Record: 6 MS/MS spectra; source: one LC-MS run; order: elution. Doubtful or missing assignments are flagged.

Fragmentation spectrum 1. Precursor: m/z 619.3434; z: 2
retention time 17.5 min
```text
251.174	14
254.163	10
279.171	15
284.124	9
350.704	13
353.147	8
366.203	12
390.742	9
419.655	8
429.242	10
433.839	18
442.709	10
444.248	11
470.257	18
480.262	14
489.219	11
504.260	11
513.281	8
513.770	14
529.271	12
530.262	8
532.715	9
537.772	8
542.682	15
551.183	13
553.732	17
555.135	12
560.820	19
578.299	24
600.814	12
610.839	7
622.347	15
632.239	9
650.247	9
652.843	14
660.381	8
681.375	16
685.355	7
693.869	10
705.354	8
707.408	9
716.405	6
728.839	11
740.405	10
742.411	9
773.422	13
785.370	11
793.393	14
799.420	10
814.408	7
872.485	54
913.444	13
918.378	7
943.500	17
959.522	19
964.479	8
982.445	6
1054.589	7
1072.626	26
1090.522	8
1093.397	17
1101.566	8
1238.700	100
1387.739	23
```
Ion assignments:
  279.171 y2
  366.203 y3
  480.262 b9++
  530.262 b5
  872.485 b8
  959.522 b9
Peptide call: NSSIQLKTSFL (90%)
Modified residues: none; Formula: C55H92N14O18; Bond coverage: 3 of 10; Organism: Homo sapiens

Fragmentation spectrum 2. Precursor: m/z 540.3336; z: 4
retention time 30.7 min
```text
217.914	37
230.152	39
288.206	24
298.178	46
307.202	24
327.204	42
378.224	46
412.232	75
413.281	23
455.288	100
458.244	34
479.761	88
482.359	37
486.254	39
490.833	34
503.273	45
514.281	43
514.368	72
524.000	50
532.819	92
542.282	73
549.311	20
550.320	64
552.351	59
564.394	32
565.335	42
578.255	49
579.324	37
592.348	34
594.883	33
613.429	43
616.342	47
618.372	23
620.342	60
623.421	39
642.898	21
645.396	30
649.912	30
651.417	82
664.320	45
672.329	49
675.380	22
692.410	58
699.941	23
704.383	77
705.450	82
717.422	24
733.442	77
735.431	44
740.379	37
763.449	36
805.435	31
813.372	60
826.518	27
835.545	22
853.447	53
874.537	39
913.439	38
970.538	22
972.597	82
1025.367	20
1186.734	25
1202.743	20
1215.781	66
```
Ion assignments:
  549.311 b5
  592.348 y11-NH3++
  620.342 b6
  642.898 b12++
  733.442 b7
  874.537 y8
Peptide call: GLHLQALKPTKPGLLPSLFK (60%) or something unlisted (40%)

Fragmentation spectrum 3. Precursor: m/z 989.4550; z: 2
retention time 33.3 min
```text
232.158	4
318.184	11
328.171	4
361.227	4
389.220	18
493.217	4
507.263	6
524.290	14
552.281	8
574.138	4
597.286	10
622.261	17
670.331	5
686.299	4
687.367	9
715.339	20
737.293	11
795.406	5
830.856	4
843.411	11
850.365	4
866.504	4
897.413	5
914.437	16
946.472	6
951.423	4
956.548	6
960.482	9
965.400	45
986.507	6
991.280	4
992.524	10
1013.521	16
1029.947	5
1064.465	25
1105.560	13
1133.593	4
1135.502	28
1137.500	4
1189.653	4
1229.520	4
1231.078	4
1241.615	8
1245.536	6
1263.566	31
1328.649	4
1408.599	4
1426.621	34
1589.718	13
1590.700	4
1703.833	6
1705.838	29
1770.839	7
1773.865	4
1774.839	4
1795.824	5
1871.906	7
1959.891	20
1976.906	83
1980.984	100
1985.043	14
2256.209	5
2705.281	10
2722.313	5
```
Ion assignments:
  318.184 b3
  389.220 b4
  493.217 y4
  524.290 a5
  552.281 b5
  622.261 y5
  715.339 b6
  737.293 y6
  830.856 y14++
  843.411 b7
  850.365 y7
  897.413 b8-NH3
  914.437 b8
  965.400 y8
  1013.521 b9
  1064.465 y9
  1135.502 y10
  1241.615 b11
  1245.536 y11-H2O
  1263.566 y11
  1408.599 y12-H2O
  1426.621 y12
  1589.718 y13
Peptide call: GFLAYYQAVDLDEC[Carbamidomethyl]ASR (99%)
Modified residues: carbamidomethylation on C14; Formula: C87H128N22O29S; Bond coverage: 11 of 16; Organism: Homo sapiens

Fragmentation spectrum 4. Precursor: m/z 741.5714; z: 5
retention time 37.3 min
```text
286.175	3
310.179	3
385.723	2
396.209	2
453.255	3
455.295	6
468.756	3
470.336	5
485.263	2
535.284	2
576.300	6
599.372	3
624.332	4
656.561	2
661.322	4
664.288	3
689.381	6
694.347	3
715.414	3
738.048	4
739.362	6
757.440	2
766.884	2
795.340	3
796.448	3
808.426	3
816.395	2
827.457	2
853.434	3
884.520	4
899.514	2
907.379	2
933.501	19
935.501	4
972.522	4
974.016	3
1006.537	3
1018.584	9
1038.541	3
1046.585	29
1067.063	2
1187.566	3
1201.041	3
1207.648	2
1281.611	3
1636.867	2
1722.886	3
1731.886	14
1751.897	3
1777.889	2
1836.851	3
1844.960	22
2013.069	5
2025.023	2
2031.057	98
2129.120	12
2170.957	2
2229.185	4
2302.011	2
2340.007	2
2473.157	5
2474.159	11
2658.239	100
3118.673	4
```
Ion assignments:
  396.209 b3-NH3
  470.336 y4
  576.300 b4
  599.372 y5
  689.381 b5
  796.448 y13++
  884.520 y8
  933.501 b7
  1018.584 a8
  1046.585 b8
  1207.648 y10
  1751.897 y14
  2474.159 y20
  2658.239 y22
Peptide call: KFHYLPFLPSTEDVYDC[Carbamidomethyl]RVEHWGLDEPLLK (90%)
Modified residues: carbamidomethylation on C17; Formula: C173H251N41O48S; Bond coverage: 11 of 29; Organism: Homo sapiens

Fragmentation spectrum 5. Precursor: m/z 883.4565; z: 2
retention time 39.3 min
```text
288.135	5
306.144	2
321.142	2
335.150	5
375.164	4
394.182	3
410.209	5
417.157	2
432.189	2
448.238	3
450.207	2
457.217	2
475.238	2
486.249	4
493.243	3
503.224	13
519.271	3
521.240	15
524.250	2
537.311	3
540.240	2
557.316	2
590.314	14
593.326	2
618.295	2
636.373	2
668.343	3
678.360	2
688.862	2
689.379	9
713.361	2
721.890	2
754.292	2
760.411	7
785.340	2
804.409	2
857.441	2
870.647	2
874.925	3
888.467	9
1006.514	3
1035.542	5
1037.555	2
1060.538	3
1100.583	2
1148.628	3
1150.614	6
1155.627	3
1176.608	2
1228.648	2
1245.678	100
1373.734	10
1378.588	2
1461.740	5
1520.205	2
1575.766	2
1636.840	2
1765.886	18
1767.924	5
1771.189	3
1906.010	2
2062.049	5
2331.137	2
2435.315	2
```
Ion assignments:
  288.135 b3-H2O
  306.144 b3
  335.150 y2
  375.164 b4-H2O
  448.238 y3
  493.243 a5
  503.224 b5-H2O
  519.271 y4
  521.240 b5
  590.314 y5
  618.295 b6
  689.379 y6
  713.361 b7-H2O
  721.890 y13-H2O++
  760.411 y7
  804.409 y14++
  888.467 y8
  1006.514 b9
  1035.542 y9
  1148.628 y10
  1176.608 b11
  1228.648 y11-NH3
  1245.678 y11
  1373.734 y12
Peptide call: ASFSQPLFQAVAAIC[Carbamidomethyl]R (99%)
Modified residues: carbamidomethylation on C15; Formula: C79H124N22O22S; Bond coverage: 13 of 15; Organism: Homo sapiens

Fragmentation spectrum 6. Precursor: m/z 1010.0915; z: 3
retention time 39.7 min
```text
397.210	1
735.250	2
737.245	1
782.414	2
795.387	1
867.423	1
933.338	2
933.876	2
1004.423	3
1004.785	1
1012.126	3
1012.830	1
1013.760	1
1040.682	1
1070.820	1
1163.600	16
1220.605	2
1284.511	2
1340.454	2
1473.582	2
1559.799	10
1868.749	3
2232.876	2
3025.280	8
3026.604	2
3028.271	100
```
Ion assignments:
  1004.423 prec-NH3+++
  1284.511 b10
  3028.271 prec
Peptide call: YYWEVHM[Oxidation]GDSWNWAFGVC[Carbamidomethyl]NNYWK (60%) or something unlisted (40%)

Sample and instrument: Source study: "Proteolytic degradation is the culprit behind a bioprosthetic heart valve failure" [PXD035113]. The sample derives from Homo sapiens. Digest: trypsin. MS used: maXis.